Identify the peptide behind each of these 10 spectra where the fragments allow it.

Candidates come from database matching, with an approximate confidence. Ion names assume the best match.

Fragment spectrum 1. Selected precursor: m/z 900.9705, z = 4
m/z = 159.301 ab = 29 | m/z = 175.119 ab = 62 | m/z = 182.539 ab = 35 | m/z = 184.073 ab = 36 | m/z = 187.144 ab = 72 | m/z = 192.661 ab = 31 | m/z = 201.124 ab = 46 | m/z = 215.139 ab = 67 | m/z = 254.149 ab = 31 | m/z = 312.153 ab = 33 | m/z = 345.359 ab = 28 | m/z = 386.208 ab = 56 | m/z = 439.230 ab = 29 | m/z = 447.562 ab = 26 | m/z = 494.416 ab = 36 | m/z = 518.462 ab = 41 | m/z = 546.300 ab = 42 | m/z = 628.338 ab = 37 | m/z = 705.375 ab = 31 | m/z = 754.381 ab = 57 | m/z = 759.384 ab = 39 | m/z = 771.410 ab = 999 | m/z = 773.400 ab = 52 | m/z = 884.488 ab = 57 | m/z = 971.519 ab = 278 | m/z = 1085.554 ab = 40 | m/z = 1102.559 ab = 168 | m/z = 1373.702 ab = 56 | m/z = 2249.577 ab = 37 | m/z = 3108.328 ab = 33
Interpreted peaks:
175.119,y_1
187.144,a_2
201.124,int. TV
215.139,b_2
386.208,y_7++
439.230,int. PQNV
546.300,y_5
628.338,b_6-H2O
754.381,y_7-NH3
771.410,y_7
884.488,y_8
971.519,y_9
1085.554,y_10-NH3
1102.559,y_10
1373.702,y_13
Interpretation: TLFGNLM(+15.99)SSSVSALDTVTTTALGTLMSIPQNVSAR via the M+1 peak (0.55) / something unlisted (0.45)

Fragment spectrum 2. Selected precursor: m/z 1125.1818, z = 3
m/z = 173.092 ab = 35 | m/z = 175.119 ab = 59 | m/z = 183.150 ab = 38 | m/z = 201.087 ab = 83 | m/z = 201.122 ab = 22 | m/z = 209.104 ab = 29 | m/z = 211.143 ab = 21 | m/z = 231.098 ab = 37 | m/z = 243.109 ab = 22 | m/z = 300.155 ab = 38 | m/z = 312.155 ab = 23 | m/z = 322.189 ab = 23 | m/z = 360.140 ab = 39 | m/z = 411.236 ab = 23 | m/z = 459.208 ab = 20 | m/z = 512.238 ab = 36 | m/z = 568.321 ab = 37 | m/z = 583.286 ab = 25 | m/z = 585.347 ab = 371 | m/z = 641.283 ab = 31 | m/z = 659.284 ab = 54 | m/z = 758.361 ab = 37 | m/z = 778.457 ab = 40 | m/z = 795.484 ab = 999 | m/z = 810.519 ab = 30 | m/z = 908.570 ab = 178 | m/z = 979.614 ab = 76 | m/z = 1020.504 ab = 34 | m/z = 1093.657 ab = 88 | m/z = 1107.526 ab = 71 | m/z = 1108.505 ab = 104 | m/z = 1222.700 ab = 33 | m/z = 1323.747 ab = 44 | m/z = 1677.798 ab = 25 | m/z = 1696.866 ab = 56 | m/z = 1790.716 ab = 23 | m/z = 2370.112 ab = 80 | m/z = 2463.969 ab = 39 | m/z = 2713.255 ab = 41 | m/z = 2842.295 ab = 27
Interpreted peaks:
173.092,a_2
175.119,y_1
183.150,int. LP-CO
201.087,b_2
201.122,int. VT
211.143,int. LP
231.098,int. TE
300.155,b_3
360.140,int. TEE
411.236,int. PANK
459.208,int. EVTE
512.238,b_5-H2O
568.321,y_5-NH3
585.347,y_5
641.283,b_6-H2O
659.284,b_6
758.361,b_7
778.457,y_7-NH3
795.484,y_7
908.570,y_8
979.614,y_9
1093.657,y_10
1222.700,y_11
1323.747,y_12
1696.866,y_15
1790.716,b_16
2370.112,y_21
2463.969,b_22
2713.255,y_24
2842.295,y_25
Interpretation: AEVTEEVEDGKEEDDDEETENALPIPANKR via the M+2 peak (0.99)
Bond coverage: 16 of 29

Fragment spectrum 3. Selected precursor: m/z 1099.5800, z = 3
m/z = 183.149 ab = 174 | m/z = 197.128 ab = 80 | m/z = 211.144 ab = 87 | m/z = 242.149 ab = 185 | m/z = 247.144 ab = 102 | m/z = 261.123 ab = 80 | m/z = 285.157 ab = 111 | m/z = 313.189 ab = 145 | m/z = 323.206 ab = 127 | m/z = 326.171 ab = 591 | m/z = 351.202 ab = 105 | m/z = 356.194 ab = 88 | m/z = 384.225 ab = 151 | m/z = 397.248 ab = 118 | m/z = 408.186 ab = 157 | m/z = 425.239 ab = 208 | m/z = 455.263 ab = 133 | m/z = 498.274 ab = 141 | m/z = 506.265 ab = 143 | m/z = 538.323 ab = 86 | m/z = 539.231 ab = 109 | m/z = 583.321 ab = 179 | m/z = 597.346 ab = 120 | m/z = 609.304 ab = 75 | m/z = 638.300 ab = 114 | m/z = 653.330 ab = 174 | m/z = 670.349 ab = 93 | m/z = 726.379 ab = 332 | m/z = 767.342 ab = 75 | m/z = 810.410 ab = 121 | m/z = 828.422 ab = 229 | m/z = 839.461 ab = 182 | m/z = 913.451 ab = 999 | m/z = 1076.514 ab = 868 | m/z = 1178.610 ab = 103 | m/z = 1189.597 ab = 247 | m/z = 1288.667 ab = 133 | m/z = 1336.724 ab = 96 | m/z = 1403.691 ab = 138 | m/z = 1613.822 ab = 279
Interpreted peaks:
183.149,int. LP-CO
197.128,int. PV
211.144,int. LP
242.149,b_3
247.144,int. VF
261.123,int. YP
313.189,b_4
326.171,int. PLD
384.225,b_5
425.239,int. PLDV
455.263,b_6
506.265,y_4
538.323,int. PLDVL
539.231,int. PYFM
583.321,b_7
638.300,int. PYFMV
653.330,y_5
670.349,b_8
767.342,int. PYFMVE
810.410,b_10-H2O
828.422,b_10
913.451,y_7
1076.514,y_8
1189.597,y_9
1288.667,y_10
1403.691,y_11
1613.822,y_13
Interpretation: AAVAAAQSGTP(+15.99)GPVFVELPLDVLYPYFMVEK via the M+1 peak (0.80) / AAVAAAQSGTPGP(+15.99)VFVELPLDVLYPYFMVEK via the M+1 peak (0.05) / something unlisted (0.15)
Too few site-determining ions to place the modification firmly.
Protein: 2-hydroxyacyl-CoA lyase 2 (Ilvbl, A0A061I2U9)

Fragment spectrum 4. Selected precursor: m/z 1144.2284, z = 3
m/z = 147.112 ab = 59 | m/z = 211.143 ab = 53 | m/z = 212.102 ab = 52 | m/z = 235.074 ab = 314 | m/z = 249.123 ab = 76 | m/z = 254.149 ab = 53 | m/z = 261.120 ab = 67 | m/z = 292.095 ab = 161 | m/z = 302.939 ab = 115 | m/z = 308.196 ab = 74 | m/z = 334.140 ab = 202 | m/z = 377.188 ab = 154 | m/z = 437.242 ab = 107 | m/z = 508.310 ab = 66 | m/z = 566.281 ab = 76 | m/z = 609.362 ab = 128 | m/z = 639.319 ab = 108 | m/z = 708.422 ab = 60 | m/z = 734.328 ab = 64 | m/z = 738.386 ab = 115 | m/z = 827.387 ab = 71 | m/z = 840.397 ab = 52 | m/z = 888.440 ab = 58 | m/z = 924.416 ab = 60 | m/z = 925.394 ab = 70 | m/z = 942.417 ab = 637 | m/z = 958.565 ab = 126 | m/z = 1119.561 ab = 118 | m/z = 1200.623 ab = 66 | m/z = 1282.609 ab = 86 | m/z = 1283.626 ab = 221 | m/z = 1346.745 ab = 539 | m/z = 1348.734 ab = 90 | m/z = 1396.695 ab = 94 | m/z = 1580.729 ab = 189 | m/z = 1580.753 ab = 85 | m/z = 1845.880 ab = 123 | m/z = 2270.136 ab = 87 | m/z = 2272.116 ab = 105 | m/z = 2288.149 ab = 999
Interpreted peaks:
147.112,y_1
211.143,int. PI
235.074,b_2
249.123,int. TF
261.120,int. PY
292.095,b_3
308.196,int. PPI
508.310,y_4
566.281,int. PPIEE
609.362,y_5
639.319,int. PYQHL
708.422,y_6
738.386,int. PYQHLV
958.565,y_8
1346.745,y_11
2270.136,y_19-H2O
2288.149,y_19
Interpretation: M(+15.99)SGITFLNFDPPIEEFNDPYQHLVTTFIK via the M+1 peak (0.70) / M(+15.99)SGITFLN(+0.98)FDPPIEEFNDPYQHLVTTFIK (0.20)
The 1 Da shift has two readings: isotope or deamidation.
Protein: Prenylcysteine oxidase 1 (Pcyox1, G3HXK8)

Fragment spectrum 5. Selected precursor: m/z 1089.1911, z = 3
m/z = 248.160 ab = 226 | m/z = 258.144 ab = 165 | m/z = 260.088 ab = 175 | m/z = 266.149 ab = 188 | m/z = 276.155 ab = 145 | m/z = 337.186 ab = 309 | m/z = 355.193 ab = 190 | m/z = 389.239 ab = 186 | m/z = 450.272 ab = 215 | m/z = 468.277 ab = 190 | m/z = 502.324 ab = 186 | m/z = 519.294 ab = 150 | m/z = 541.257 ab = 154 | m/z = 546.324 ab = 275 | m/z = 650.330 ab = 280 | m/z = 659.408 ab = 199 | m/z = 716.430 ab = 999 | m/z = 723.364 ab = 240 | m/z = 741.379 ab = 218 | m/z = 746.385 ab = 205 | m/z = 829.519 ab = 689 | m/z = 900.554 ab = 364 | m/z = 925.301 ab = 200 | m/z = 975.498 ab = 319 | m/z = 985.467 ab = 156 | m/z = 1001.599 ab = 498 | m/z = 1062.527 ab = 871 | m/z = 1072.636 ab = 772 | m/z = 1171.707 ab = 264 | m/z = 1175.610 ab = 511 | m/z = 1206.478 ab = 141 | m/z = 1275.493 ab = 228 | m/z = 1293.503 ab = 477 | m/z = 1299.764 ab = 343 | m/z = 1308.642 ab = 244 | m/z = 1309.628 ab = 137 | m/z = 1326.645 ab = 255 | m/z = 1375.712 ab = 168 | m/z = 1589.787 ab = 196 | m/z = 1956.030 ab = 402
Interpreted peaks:
258.144,y_2-H2O
266.149,int. PPA
276.155,y_2
337.186,int. PPAA
389.239,y_3
450.272,int. PPAAL
502.324,y_4
746.385,y_6
925.301,b_8
975.498,y_8
1062.527,y_9
1175.610,y_10
1206.478,b_11
1275.493,b_12-H2O
1293.503,b_12
1375.712,y_12
Interpretation: SYGDEEEDPALSPPAALM(+15.99)SLLSTQEDLLEK via the M+1 peak (0.90)
Bond coverage: 11 of 29

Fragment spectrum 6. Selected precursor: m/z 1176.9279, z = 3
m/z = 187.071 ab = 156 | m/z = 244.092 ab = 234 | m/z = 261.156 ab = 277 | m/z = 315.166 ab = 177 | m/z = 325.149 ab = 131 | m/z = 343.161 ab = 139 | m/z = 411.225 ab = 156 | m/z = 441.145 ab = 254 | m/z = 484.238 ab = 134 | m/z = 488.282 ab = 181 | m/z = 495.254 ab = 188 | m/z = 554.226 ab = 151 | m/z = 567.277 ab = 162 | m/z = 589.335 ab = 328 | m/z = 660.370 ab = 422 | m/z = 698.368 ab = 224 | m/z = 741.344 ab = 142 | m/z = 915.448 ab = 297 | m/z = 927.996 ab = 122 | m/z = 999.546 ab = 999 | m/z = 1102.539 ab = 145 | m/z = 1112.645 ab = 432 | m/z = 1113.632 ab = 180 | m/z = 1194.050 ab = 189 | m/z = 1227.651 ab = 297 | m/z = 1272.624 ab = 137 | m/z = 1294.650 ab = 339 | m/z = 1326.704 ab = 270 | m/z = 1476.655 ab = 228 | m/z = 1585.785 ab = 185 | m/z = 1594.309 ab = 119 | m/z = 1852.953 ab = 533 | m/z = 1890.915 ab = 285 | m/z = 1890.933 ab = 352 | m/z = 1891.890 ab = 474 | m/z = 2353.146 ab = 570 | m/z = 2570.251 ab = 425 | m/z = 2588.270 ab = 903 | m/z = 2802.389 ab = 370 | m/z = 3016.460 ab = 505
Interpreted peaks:
187.071,b_2
244.092,b_3
261.156,y_3
315.166,a_4
325.149,b_4-H2O
343.161,b_4
411.225,int. PEIA
488.282,y_6
495.254,b_6-H2O
589.335,y_7
660.370,y_8
999.546,y_11
1112.645,y_12
1227.651,y_13
1294.650,y_27++
1326.704,y_14
1585.785,y_17
1852.953,y_20
2570.251,y_27-H2O
2588.270,y_27
2802.389,y_29
3016.460,y_31
Interpretation: GEGVGIDVTLPTGEVTLPGISGDVDLPEIATGGLGGK, carrying a potassium ion in place of a proton (+37.956 Da) at an undetermined site (0.40) / something unlisted (0.60)

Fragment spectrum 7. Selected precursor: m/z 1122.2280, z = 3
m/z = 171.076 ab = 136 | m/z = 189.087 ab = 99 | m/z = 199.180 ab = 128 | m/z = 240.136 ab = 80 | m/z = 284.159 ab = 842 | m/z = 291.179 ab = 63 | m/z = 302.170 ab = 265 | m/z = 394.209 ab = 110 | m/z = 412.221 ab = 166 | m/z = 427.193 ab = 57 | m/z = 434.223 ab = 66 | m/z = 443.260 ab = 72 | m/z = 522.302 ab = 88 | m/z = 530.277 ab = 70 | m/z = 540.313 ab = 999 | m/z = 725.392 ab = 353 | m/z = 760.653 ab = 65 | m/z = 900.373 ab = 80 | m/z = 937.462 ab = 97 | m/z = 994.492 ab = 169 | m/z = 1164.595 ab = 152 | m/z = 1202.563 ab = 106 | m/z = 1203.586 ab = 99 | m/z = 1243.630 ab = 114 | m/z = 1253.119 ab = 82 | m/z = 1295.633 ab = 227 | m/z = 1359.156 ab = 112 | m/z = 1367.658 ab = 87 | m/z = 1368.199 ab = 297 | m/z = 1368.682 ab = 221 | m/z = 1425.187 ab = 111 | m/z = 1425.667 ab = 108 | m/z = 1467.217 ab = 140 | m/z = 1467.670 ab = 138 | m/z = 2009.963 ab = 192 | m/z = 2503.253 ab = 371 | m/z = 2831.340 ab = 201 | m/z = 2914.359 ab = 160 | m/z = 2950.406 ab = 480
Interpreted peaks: -
Interpretation: unassigned

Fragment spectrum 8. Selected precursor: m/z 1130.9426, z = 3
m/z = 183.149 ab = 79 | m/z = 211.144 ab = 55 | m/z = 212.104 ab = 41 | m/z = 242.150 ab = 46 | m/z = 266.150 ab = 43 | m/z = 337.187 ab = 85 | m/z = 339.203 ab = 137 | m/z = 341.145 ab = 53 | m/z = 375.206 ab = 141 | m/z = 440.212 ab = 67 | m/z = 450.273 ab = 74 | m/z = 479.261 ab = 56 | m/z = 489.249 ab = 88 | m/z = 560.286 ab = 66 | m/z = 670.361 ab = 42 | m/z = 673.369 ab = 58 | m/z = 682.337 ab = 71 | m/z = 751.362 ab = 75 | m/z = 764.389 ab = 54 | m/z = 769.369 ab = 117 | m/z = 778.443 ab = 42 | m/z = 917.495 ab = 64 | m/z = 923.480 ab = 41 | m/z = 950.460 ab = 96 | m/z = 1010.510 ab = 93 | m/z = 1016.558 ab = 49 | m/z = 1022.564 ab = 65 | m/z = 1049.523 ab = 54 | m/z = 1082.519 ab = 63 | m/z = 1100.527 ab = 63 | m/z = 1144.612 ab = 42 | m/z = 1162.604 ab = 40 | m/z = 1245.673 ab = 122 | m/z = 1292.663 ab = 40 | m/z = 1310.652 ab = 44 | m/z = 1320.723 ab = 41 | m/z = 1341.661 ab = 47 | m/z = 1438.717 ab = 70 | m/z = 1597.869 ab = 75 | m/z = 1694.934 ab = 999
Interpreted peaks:
212.104,int. NP
242.150,b_2
266.150,int. PPA
337.187,y_6++
339.203,b_3
375.206,y_3
440.212,int. PPSGT
450.273,int. PPAAI
489.249,y_4
560.286,y_5
673.369,y_6
917.495,y_8
923.480,b_9
1010.510,b_10
1016.558,y_9
1144.612,y_10
1245.673,y_11
1341.661,b_13
1597.869,y_15
1694.934,y_16
Interpretation: LQPPSGTELSPFSP(+15.99)IQPPAAITQVMLLANPMK via the M+1 peak (0.75) / LQPPSGTELSP(+15.99)FSPIQPPAAITQVMLLANPMK via the M+1 peak (0.15)
Too few site-determining ions to place the modification firmly.

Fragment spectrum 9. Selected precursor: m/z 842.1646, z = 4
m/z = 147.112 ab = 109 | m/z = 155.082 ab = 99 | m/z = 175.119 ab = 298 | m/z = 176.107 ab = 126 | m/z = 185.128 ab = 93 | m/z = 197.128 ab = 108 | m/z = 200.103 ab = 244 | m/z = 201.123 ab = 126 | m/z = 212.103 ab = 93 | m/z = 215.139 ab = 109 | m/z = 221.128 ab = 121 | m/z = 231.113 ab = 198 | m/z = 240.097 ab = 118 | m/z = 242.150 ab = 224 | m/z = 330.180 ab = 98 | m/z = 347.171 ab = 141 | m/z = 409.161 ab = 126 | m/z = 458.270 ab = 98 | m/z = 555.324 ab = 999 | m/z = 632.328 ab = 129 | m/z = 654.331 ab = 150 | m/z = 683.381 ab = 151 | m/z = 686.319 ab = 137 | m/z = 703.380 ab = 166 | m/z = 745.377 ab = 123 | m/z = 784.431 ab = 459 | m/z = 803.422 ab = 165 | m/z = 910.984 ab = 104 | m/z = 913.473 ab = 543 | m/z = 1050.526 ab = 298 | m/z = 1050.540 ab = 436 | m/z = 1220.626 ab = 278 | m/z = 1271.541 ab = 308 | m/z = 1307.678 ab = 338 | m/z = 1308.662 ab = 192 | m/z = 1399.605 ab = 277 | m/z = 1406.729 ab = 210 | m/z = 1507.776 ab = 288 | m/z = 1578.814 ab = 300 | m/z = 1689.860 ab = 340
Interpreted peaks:
175.119,y_1
200.103,int. QA
201.123,int. TV
221.128,a_2
231.113,b_2-H2O
242.150,int. IQ
330.180,b_3-H2O
458.270,y_4
555.324,y_5
654.331,y_12++
683.381,y_6
745.377,y_14-H2O++
784.431,y_7
913.473,y_8
1050.526,y_9
1220.626,y_11
1271.541,b_11
1307.678,y_12
1308.662,y_23++
1399.605,b_12
1406.729,y_13
1507.776,y_14
1578.814,y_15
1689.860,y_16-NH3
Interpretation: FTVAM(+15.99)SPELIQQFLQATVSGLHETQPPSVR and a calcium ion in place of two protons (+37.947 Da), position not fixed by the fragments (0.85) / something unlisted (0.15)

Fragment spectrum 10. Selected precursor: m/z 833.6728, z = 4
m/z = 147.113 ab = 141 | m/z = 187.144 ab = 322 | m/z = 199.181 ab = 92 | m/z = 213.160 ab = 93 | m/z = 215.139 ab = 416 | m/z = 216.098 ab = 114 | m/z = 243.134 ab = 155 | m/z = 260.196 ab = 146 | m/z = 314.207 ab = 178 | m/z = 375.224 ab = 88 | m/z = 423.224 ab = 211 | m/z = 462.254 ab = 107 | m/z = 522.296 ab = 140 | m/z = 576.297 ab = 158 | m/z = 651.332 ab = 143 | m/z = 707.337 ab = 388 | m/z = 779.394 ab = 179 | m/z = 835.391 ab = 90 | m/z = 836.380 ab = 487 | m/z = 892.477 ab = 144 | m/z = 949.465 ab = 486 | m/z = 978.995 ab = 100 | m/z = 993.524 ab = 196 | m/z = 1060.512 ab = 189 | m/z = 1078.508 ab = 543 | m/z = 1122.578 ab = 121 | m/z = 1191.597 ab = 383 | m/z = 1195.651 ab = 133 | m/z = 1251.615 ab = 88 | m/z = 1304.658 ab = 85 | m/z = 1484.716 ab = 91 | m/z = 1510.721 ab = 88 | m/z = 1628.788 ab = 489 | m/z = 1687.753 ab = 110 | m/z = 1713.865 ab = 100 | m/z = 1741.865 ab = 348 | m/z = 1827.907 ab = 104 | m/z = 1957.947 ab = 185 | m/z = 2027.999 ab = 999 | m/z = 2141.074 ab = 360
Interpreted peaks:
147.113,y_1
213.160,b_2
215.139,int. LE-CO
216.098,int. SQ
243.134,int. LE
260.196,y_2
375.224,y_3
462.254,y_4
576.297,y_5
707.337,y_6
836.380,y_7
949.465,y_8
978.995,b_18++
1060.512,y_9-H2O
1078.508,y_9
1191.597,y_10
1304.658,y_11
1484.716,b_13
1628.788,b_15
1713.865,a_16
1741.865,b_16
2027.999,b_19
2141.074,b_20
Interpretation: IVKPN(+0.98)GEKPDEFESGISQALLELEMNSDLK (0.98)
Bond coverage: 16 of 29

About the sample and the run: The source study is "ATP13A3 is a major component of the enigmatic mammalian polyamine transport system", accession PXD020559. The sample was sourced from Cricetulus griseus. Protein digestion was performed with trypsin. Instrument for these spectra: Q Exactive HF. Fragment m/z values are singly charged equivalents where a charge could be assigned, and as recorded otherwise.